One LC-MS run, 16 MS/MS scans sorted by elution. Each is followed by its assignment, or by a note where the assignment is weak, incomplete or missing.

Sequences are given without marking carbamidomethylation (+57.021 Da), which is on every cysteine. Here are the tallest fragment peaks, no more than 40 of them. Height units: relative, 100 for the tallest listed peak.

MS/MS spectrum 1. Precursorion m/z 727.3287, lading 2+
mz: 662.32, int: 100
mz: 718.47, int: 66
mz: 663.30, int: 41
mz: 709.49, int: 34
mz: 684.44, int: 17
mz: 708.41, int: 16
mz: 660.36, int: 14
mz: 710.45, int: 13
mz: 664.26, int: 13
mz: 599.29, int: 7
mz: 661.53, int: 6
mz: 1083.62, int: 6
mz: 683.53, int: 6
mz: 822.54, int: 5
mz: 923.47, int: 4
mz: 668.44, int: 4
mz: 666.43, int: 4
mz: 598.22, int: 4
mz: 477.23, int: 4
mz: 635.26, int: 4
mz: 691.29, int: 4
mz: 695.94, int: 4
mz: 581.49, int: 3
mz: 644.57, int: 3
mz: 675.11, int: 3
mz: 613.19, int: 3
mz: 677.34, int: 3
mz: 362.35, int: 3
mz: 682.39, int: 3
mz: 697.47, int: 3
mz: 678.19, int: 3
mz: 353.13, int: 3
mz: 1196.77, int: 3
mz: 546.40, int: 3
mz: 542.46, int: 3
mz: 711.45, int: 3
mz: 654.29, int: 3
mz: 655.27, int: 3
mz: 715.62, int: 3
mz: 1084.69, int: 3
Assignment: unknown
Precursor neutral mass: 1452.643 Da

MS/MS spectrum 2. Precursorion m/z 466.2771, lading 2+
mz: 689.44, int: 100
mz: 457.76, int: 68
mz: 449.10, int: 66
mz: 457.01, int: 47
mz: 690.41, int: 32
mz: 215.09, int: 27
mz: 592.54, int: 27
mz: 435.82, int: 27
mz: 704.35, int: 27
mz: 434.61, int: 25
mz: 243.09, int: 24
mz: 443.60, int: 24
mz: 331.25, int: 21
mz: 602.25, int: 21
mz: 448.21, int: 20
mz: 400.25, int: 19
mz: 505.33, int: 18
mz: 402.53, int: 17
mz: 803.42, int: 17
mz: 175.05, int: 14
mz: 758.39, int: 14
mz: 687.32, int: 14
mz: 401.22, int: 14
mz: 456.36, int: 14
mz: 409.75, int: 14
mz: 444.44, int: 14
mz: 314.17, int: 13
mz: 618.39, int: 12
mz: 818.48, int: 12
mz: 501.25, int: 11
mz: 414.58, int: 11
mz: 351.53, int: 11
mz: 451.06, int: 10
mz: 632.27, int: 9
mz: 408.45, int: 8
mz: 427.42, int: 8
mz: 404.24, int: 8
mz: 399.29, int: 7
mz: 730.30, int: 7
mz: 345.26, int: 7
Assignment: IEAITKEK
Conf.: probable, 90%
Lower-ranked matches: -
Modified residues: none
Molecular formula: C41H74N10O14
Precursor mass error: +1.1 ppm
Backbone bonds with an ion: 5 of 7
Precursor neutral mass: 930.540 Da
Annotated peaks: 215.09 [a2], 243.09 [b2], 314.17 [b3], 345.26 [y6++], 399.29 [a4], 404.24 [y3], 409.75 [y7++], 427.42 [b4], 457.76 [p-H2O++], 505.33 [y4], 618.39 [y5], 689.44 [y6], 690.41 [y6 isotope], 818.48 [y7]

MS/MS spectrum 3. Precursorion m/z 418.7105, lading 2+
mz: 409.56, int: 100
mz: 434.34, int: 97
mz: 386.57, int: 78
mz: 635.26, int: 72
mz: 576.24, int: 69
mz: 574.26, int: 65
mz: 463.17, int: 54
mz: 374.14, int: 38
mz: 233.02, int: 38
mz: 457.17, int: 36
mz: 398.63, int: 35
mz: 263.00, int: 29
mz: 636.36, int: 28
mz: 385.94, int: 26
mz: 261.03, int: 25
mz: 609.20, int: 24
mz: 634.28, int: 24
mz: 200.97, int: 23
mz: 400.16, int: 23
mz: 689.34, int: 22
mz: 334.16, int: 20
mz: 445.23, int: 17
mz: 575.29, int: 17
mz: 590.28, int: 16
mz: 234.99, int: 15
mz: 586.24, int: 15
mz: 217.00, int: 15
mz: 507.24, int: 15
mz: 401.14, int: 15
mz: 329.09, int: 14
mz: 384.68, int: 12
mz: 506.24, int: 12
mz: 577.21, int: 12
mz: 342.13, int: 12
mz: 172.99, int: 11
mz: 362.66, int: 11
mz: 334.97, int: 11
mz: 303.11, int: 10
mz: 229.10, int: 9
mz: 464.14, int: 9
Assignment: FDEALNK
Conf.: probable, 90%
Lower-ranked matches: -
Modified residues: none
Molecular formula: C37H57N9O13
Precursor mass error: -1.4 ppm
Backbone bonds with an ion: 5 of 6
Precursor neutral mass: 835.406 Da
Annotated peaks: 234.99 [a2], 261.03 [y2], 263.00 [b2], 374.14 [y3], 409.56 [p-H2O++], 445.23 [y4], 463.17 [b4], 464.14 [b4 isotope], 574.26 [y5], 575.29 [y5 isotope], 576.24 [b5], 577.21 [b5 isotope], 689.34 [y6]

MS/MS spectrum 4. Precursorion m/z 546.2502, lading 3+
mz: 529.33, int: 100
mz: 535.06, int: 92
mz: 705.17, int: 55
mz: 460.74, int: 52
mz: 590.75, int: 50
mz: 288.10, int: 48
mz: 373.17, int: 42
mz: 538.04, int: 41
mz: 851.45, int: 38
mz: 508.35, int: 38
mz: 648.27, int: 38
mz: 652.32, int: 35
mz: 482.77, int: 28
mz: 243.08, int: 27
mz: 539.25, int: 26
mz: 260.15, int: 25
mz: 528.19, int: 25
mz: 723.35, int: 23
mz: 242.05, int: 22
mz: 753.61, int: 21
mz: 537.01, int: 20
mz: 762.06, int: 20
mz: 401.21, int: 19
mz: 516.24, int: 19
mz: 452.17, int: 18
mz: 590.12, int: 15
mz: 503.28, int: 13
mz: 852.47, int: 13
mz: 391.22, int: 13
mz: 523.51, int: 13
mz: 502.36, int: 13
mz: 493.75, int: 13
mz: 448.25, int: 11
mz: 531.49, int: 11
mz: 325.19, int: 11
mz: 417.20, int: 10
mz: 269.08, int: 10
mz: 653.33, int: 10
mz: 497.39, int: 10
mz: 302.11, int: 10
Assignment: GGNNDTNWENPKYK
Conf.: probable, 95%
Lower-ranked matches: -
Modified residues: none
Molecular formula: C70H101N21O25
Precursor mass error: +0.6 ppm
Backbone bonds with an ion: 6 of 13
Precursor neutral mass: 1635.729 Da
Annotated peaks: 325.19 [b4-H2O or y5++], 482.77 [y7++], 508.35 [y12+++], 535.06 [y4], 590.75 [y9++], 648.27 [y10++], 705.17 [y11++], 762.06 [y12++]

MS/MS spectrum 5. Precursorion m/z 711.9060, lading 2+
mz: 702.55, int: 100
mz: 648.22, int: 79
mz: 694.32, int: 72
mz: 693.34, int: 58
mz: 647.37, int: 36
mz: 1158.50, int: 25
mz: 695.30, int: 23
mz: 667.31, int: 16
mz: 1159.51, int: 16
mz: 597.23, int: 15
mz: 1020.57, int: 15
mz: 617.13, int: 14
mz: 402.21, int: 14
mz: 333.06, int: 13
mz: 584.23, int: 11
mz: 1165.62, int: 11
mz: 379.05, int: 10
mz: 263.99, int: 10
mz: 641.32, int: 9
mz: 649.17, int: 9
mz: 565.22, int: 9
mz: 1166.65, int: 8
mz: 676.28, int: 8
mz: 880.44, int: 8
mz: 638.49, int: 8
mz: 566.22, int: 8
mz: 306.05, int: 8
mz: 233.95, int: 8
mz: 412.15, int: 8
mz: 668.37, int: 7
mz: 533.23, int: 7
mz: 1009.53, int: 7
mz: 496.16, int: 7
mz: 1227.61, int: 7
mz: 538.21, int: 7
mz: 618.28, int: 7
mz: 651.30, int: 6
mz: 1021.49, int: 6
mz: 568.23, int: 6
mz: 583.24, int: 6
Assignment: no reliable match
Precursor neutral mass: 1421.797 Da

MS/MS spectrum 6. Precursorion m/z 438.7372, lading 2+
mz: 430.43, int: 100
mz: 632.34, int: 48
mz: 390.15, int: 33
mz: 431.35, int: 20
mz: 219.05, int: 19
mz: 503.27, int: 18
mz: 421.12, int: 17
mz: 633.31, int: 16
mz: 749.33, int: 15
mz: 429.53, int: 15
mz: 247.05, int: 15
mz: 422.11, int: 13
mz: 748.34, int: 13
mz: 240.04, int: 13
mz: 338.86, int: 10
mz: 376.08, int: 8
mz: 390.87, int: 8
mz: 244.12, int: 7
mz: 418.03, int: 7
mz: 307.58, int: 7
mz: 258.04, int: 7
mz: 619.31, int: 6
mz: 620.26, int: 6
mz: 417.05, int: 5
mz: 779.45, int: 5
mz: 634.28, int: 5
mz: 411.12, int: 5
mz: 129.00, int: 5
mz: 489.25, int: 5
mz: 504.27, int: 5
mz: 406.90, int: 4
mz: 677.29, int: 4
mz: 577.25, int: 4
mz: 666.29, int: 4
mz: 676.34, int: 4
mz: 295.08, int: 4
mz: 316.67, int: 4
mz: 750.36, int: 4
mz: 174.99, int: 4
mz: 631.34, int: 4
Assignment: unknown
Precursor neutral mass: 875.460 Da

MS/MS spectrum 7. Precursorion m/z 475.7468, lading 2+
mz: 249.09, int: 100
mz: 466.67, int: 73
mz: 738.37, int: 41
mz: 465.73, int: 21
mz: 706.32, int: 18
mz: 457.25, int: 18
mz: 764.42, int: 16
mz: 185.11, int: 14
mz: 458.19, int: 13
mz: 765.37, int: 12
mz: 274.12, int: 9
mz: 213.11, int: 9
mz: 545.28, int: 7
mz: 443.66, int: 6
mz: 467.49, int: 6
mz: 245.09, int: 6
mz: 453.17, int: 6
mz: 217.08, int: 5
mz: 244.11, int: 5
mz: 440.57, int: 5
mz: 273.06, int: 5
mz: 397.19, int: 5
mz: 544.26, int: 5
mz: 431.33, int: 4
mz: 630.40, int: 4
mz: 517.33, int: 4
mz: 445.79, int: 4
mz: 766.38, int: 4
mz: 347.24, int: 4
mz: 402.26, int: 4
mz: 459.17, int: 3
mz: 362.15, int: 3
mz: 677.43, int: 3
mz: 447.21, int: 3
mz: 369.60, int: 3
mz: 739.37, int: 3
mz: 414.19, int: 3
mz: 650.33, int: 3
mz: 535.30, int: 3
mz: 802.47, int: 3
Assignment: no reliable match
Precursor neutral mass: 949.479 Da

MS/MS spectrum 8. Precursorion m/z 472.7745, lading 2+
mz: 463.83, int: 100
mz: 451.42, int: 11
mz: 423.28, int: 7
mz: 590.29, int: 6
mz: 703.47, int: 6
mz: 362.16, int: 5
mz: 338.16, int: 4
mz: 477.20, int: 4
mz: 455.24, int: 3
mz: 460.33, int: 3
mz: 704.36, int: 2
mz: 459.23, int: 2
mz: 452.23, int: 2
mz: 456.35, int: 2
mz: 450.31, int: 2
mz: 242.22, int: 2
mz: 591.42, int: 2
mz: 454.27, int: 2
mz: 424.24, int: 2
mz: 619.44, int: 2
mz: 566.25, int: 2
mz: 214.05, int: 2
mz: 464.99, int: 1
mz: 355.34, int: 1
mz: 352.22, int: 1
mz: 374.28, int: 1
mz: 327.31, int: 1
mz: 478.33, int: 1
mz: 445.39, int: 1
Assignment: QLLIDSQK
Conf.: probable, 85%
Lower-ranked matches: -
Modified residues: none
Molecular formula: C41H73N11O14
Precursor mass error: +0.6 ppm
Backbone bonds with an ion: 4 of 7
Precursor neutral mass: 943.534 Da
Annotated peaks: 338.16 [b3-NH3], 362.16 [y3], 451.42 [b4-NH3], 452.23 [b4-NH3 isotope], 460.33 [y4-NH3], 463.83 [p-H2O++], 477.20 [y4], 478.33 [y4 isotope], 590.29 [y5], 591.42 [y5 isotope], 703.47 [y6], 704.36 [y6 isotope]

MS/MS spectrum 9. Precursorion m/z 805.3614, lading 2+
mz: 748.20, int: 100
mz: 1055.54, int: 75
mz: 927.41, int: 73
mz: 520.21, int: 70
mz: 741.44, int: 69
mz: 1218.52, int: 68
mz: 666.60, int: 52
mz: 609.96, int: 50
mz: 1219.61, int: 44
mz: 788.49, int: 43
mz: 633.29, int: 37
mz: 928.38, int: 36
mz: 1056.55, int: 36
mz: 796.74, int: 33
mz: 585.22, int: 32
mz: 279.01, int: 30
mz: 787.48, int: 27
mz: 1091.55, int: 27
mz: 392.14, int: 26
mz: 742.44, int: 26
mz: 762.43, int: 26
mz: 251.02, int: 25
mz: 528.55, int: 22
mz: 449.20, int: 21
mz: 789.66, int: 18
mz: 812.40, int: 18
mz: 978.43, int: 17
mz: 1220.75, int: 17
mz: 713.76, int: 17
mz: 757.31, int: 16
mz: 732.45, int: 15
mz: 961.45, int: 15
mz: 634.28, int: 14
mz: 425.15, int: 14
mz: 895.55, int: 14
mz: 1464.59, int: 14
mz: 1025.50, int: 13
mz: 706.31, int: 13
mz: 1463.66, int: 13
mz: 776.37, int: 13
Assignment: DYIYKDNICYDK
Conf.: confident, 98%
Lower-ranked matches: -
Modified residues: only the fixed ones
Molecular formula: C72H104N16O24S
Precursor mass error: -3.0 ppm
Backbone bonds with an ion: 9 of 11
Precursor neutral mass: 1608.708 Da
Annotated peaks: 251.02 [a2], 279.01 [b2], 392.14 [b3], 425.15 [y3], 528.55 [y8++], 585.22 [y4], 609.96 [y9++], 666.60 [y10++], 732.45 [b11++], 748.20 [y11++], 796.74 [p-H2O++], 812.40 [y6], 927.41 [y7], 928.38 [y7 isotope], 1025.50 [b8], 1055.54 [y8], 1056.55 [y8 isotope], 1218.52 [y9], 1219.61 [y9 isotope], 1463.66 [b11], 1464.59 [b11 isotope]

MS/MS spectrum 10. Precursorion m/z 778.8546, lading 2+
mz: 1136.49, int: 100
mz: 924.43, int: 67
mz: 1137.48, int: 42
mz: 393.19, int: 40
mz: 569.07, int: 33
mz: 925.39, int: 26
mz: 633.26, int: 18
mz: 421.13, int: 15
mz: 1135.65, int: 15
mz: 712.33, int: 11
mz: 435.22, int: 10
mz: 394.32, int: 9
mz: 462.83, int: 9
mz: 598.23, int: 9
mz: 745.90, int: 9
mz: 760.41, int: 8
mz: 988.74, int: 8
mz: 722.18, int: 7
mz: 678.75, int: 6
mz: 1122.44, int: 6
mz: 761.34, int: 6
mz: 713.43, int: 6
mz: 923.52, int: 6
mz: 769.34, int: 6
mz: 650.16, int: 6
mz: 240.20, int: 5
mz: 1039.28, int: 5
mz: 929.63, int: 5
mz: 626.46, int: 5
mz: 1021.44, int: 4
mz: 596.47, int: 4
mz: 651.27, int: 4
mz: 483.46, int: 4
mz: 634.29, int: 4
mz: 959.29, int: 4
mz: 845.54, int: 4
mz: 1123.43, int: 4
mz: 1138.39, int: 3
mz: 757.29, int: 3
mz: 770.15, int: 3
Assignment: no peptide assigned
Precursor neutral mass: 1555.695 Da

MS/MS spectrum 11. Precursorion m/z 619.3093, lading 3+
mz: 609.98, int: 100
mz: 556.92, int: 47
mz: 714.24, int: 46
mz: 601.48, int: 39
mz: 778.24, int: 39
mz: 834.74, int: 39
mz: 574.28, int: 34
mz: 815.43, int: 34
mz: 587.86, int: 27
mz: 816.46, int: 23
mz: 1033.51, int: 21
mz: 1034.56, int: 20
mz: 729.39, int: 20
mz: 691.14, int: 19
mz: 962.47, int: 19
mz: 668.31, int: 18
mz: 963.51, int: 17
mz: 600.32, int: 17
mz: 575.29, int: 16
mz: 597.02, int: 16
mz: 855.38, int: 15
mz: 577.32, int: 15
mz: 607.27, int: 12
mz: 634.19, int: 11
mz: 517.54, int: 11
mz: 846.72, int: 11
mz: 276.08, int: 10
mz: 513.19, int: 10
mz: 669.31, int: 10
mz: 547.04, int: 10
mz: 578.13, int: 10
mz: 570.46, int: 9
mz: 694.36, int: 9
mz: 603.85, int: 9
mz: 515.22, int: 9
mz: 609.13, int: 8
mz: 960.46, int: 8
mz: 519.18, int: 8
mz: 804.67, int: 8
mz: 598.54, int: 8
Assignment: none found
Precursor neutral mass: 1854.906 Da

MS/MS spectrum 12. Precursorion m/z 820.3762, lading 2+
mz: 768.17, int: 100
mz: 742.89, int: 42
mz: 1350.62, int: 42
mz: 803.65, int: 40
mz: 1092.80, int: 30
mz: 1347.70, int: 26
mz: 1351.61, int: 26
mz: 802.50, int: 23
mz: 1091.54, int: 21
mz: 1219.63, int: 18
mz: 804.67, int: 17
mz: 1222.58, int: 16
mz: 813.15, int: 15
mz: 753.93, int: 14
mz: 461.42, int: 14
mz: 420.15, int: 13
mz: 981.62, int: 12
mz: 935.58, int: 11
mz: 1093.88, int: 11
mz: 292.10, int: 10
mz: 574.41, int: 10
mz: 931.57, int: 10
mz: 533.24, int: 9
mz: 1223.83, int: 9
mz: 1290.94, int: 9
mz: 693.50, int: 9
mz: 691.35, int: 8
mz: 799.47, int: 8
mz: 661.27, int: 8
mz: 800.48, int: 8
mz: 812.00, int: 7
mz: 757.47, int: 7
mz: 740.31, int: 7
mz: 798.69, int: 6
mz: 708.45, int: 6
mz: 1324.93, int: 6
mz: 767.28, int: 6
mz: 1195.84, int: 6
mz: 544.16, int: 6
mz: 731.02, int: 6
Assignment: unidentified
Precursor neutral mass: 1638.738 Da

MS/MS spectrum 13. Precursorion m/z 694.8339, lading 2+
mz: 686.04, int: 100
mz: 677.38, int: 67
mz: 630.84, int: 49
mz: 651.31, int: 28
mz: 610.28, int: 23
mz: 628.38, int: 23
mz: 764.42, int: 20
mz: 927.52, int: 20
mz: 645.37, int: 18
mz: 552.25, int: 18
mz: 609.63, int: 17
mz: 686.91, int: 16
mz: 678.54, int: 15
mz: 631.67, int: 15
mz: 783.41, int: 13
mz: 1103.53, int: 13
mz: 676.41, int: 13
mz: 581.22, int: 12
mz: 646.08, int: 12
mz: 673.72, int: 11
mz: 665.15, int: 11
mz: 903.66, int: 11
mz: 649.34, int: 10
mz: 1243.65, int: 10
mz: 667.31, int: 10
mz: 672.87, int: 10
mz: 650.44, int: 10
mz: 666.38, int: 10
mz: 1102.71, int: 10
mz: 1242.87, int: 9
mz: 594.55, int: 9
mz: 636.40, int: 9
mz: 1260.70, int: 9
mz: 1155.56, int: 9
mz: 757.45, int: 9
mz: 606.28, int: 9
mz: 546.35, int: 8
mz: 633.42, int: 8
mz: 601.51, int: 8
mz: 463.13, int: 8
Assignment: none found
Precursor neutral mass: 1387.653 Da

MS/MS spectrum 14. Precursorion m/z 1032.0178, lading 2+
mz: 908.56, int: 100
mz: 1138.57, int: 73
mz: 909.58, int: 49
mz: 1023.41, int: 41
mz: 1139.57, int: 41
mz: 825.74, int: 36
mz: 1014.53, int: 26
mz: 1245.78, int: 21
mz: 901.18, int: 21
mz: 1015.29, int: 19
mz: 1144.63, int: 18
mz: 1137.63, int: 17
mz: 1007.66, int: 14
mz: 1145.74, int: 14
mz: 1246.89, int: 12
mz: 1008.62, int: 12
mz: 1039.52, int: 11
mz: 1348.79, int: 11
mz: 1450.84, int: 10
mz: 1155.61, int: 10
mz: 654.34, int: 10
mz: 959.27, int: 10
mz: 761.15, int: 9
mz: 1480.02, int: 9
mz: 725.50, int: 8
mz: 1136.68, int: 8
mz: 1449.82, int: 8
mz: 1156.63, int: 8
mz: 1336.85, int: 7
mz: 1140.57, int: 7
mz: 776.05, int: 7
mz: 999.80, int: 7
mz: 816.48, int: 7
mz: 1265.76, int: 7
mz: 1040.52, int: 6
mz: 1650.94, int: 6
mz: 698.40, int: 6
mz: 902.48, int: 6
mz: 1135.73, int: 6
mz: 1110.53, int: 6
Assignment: QGLDEAGFTHVPIMSYAVK
Conf.: confident, 99%
Lower-ranked matches: -
Modified residues: none
Molecular formula: C93H143N23O28S
Precursor mass error: +0.8 ppm
Backbone bonds with an ion: 8 of 18
Precursor neutral mass: 2062.021 Da
Annotated peaks: 654.34 [b7-NH3], 698.40 [y6], 725.50 [y13++], 761.15 [y14++], 816.48 [y15-H2O++], 825.74 [y15++], 902.48 [b9-NH3], 908.56 [y8], 909.58 [y8 isotope], 959.27 [b18++ or y18-H2O++], 1007.66 [y9], 1023.41 [p-H2O++], 1039.52 [b10-NH3], 1040.52 [b10-NH3 isotope], 1137.63 [b11-H2O], 1138.57 [b11-NH3], 1139.57 [b11-NH3 isotope], 1144.63 [y10], 1145.74 [y10 isotope], 1155.61 [b11], 1156.63 [b11 isotope], 1245.78 [y11], 1246.89 [y11 isotope], 1348.79 [b13-NH3], 1449.82 [y13]

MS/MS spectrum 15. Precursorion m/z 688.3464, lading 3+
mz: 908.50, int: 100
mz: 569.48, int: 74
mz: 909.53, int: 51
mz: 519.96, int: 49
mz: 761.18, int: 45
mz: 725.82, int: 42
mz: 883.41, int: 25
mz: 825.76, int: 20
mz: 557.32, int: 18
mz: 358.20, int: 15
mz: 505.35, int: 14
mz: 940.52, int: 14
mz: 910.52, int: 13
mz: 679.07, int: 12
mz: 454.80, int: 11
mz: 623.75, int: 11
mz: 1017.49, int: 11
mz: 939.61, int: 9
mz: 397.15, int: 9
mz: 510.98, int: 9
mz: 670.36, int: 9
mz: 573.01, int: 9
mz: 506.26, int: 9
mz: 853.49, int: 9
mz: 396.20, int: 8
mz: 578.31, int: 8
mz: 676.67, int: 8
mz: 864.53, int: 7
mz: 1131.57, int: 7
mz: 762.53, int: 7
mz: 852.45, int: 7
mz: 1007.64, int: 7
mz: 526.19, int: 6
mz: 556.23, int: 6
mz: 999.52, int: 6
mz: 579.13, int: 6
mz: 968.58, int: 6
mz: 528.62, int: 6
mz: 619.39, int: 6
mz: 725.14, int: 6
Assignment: QGLDEAGFTHVPIMSYAVK
Conf.: confident, 99%
Lower-ranked matches: -
Modified residues: none
Molecular formula: C93H143N23O28S
Precursor mass error: -1.0 ppm
Backbone bonds with an ion: 9 of 18
Precursor neutral mass: 2062.017 Da
Annotated peaks: 396.20 [b4-H2O], 397.15 [b4-NH3], 454.80 [y8++], 519.96 [b10-H2O++], 526.19 [b5-NH3], 528.62 [b10++], 569.48 [b11-H2O++], 573.01 [y10++], 578.31 [b11++], 623.75 [y11++], 725.82 [y13++], 761.18 [y14++], 825.76 [y15++], 883.41 [y16++], 908.50 [y8], 939.61 [y17++], 1007.64 [y9]

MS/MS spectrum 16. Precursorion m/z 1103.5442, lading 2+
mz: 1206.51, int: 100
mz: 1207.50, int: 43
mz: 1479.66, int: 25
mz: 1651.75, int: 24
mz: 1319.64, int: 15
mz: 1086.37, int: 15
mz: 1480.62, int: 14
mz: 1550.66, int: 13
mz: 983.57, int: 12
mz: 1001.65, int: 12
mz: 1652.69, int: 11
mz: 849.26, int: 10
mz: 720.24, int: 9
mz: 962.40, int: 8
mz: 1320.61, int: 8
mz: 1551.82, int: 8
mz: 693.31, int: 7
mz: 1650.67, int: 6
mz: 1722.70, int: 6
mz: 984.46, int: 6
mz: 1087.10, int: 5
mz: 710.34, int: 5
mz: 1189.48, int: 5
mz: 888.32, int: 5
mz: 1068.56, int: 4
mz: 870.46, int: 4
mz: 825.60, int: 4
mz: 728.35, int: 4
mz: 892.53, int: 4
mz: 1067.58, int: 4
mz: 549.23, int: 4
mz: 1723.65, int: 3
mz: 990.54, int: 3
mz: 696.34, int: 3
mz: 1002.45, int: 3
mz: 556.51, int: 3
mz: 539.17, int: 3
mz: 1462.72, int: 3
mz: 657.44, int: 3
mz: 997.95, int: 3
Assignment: VLTQNPEDELNEQFFLNR
Conf.: probable, 85%
Lower-ranked matches: -
Modified residues: none
Molecular formula: C97H148N26O33
Precursor mass error: +1.6 ppm
Backbone bonds with an ion: 4 of 17
Precursor neutral mass: 2205.074 Da
Annotated peaks: 539.17 [b5-NH3], 549.23 [y4], 556.51 [b5], 696.34 [y5], 1067.58 [y8], 1650.67 [y13]

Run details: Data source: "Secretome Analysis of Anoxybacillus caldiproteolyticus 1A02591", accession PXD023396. Sample from Thermaerobacillus caldiproteolyticus. The digestion used trypsin. The spectra come from LTQ Orbitrap Elite, and fragmentation was by CID. Low-resolution MS/MS; allow 0.5 m/z on fragment masses.